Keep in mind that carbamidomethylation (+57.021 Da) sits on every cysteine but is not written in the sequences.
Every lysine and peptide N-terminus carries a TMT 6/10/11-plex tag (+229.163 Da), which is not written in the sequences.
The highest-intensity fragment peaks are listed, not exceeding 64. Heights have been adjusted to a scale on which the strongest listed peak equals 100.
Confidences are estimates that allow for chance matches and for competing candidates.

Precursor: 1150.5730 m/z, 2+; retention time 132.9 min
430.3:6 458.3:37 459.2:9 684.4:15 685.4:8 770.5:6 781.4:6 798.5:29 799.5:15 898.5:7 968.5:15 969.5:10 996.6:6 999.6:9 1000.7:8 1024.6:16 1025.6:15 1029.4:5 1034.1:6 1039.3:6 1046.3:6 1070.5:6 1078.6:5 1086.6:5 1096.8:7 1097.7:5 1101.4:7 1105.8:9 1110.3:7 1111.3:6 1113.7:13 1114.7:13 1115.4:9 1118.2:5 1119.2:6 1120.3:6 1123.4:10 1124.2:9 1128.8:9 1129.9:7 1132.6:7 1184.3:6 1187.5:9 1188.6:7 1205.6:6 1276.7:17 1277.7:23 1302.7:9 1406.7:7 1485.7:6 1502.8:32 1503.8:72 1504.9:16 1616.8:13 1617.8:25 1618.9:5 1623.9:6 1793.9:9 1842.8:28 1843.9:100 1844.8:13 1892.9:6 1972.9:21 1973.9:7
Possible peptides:
#1 VEPENPEYNTGYAVVAYR, 0.90
Mods: only the fixed ones
Molecular formula: C101[13C]4H155N24[15N]O33
Calculated mass: 2299.1324 Da
Precursor mass error: -0.4 ppm
Matched intensity: 35%
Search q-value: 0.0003
Protein's organism: Mus musculus
Order not shown by the fragments: V1-E2, P3-E4, P6-E7, G11-R18
What each peak is: 458.3 = b(2), 1502.8 = y(13), 798.5 = b(5), 1842.8 = y(16), 1276.7 = y(11), 1024.6 = b(7), 684.4 = b(4), 799.5 = b(5) 13C, 1113.7 = y(10), 1616.8 = y(14), 459.2 = b(2) 13C, 999.6 = y(9), 1187.5 = b(8), 685.4 = b(4) 13C, 898.5 = y(8), 1188.6 = b(8) 13C, 770.5 = a(5), 781.4 = b(5)-NH3, 996.6 = a(7), 1485.7 = y(13)-NH3, 430.3 = a(2)

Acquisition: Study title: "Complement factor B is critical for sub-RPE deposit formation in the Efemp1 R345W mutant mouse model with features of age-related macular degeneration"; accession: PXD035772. Sampled organism(s): Mus musculus. Proteins were cut into peptides with trypsin. Precursors were fragmented using CID; instrument: Orbitrap Fusion Lumos. MS2 resolution: low (0.5 m/z tolerance).